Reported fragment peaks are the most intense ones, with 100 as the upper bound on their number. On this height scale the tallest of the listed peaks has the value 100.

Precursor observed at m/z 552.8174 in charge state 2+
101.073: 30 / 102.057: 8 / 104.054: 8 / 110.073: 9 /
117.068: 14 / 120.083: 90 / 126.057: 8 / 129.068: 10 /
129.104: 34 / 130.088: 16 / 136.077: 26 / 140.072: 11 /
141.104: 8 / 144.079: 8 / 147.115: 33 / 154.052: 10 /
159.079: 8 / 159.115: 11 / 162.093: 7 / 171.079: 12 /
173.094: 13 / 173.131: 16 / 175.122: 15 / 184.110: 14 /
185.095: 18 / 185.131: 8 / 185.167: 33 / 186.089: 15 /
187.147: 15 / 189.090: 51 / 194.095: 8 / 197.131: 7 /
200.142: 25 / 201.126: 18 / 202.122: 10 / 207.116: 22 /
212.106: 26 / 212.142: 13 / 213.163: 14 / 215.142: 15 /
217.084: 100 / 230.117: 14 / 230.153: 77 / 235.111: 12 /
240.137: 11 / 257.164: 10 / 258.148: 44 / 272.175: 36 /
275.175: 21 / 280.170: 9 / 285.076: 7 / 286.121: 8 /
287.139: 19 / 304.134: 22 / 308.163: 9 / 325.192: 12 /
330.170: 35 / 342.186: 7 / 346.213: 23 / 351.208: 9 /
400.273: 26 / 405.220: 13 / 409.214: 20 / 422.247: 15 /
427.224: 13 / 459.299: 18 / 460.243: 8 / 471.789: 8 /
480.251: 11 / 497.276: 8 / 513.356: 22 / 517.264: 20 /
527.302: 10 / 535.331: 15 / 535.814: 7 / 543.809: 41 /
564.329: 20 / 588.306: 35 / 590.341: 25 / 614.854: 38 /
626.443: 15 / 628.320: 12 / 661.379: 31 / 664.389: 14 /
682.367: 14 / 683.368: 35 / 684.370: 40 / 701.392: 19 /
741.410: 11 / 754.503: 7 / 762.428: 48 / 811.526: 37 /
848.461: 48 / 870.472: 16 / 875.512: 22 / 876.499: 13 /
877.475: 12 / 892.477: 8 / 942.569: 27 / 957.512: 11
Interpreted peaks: y1 +K = 147.115, y2 +Q = 275.175, y3 +A = 346.213, y4 +L = 459.299, y5 +M = 590.341, y6 +A = 661.379, y7 +T = 762.428, y8 +I = 875.512, b2 +QT = 230.117, y1-H2O = 129.104, y1-NH3 = 130.088, y2-H2O = 257.164, y2-NH3 = 258.148, b2-H2O = 212.106, b3-H2O = 325.192, b4-NH3 = 427.224, b5-H2O = 497.276, b6-H2O = 628.320, b7-H2O = 741.410, a1 = 101.073, a2 = 202.122, p-H2O^2 = 543.809, immonium M = 104.054
Candidates: {"QTITAMLAQK": "99%"}
Monoisotopic mass: 1103.6009 Da; Mass error: +17.5 ppm; Intensity explained: 25%; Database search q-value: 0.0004; Precursor neutral mass: 1103.620 Da; Residues whose order the peaks leave open: Q1-T2
Probably mixed in: SELVTGQMGQIIKPR [z=3] - y1 = 175.122, b2 = 217.084, y2 = 272.175, b3 = 330.170, y3 = 400.273, y4 = 513.356, y5 = 626.443, y6 = 754.503, y7 = 811.526, y8 = 942.569

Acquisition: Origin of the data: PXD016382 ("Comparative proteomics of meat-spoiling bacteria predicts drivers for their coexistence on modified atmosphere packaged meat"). Experimental condition: material: bacterial cells; medium: meat simulation medium; time: exponential growth phase. Digested with trypsin. The instrument was Q Exactive HF-X, and the fragmentation method was HCD.